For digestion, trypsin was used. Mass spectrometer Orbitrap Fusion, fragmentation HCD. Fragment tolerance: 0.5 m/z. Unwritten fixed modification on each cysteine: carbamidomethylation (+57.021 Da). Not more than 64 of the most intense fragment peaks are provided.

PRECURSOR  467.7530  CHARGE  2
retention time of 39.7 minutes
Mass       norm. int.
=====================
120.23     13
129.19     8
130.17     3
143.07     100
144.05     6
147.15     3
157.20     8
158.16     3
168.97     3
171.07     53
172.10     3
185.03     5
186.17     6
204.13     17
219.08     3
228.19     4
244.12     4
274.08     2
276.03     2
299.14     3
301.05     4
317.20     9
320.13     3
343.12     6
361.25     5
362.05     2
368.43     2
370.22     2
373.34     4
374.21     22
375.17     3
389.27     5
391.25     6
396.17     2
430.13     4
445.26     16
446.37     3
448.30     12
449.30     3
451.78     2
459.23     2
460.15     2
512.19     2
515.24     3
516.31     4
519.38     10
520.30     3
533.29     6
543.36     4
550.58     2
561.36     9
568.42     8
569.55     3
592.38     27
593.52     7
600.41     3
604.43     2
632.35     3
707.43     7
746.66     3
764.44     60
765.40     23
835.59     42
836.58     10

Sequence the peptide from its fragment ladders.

From precursor m/z 467.7530 and charge 2+, the neutral mass comes to 933.491 Da.

Reading the y ions from the C-terminus, with water plus a proton (19.018) as the start:
y1 147.15: +128.13 = K/Q
y2 204.13: +56.98 = G
y3 317.20: +113.07 = L/I
y4 374.21: +57.01 = G
y5 445.26: +71.05 = A
y6 592.38: +147.12 = F
y7 707.43: +115.05 = D
y8 764.44: +57.01 = G
y9 835.59: +71.15 = A
From the last y ion to the whole peptide (MH+): 98.91 = V

b series from the N-terminal end, starting value H+ (1.007):
b2 171.07: +170.06 = a mass that would fit A + V, or G + L/I
b3 228.19: +57.12 = G
b4 343.12: +114.93 = D
b6 561.36: +218.24 = a mass that would fit A + F, or A + M(+15.99), or M + S

VAGDFAGIGK matches; calculated mass 933.492 Da. The steps do not tell L from I or K from Q, so the letters chosen there are not shown by the ladders.

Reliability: very strong, 99%
Matched peaks: 147.15 y1; 204.13 y2; 317.20 y3; 374.21 y4; 445.26 y5; 592.38 y6; 707.43 y7; 764.44 y8; 835.59 y9; 171.07 b2; 228.19 b3; 343.12 b4; 561.36 b6; 129.19 y1-H2O; 186.17 y2-H2O; 143.07 a2; 533.29 a6; 120.23 immonium F; 375.17 y4 isotope; 446.37 y5 isotope; 593.52 y6 isotope; 765.40 y8 isotope; 836.58 y9 isotope